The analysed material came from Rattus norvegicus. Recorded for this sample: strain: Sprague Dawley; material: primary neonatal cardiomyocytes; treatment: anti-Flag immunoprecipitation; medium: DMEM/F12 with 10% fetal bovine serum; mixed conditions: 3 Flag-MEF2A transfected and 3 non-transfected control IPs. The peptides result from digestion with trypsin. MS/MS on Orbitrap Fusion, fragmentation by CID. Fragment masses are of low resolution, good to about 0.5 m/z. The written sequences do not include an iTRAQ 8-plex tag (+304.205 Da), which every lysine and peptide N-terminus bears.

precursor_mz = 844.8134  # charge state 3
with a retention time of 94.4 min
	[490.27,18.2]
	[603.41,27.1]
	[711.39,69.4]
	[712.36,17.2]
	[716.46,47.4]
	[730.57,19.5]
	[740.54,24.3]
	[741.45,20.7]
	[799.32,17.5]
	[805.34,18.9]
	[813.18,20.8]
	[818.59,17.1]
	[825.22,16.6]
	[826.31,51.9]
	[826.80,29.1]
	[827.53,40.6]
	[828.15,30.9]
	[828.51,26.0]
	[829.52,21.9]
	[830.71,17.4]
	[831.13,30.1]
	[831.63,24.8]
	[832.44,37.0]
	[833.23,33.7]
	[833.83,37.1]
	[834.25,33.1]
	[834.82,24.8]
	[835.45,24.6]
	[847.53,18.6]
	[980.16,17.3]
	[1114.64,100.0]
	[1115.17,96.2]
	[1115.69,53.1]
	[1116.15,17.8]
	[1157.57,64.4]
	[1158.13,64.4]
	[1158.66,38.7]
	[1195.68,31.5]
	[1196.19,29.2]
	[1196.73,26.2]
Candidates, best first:
- GQILMPNIGYGSNKK (prob. 90%)
Formula: C92[13C]21H190N29[15N]3O30S | Calculated mass: 2531.4662 Da | Precursor error: -18.9 ppm | Bonds covered: 4 of 14 | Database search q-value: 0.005 | Residues the ladder does not order: G1-Q2, P6-K15
Identified fragments: 490.27 = b2 | 603.41 = b3 | 716.46 = b4 | 847.53 = b5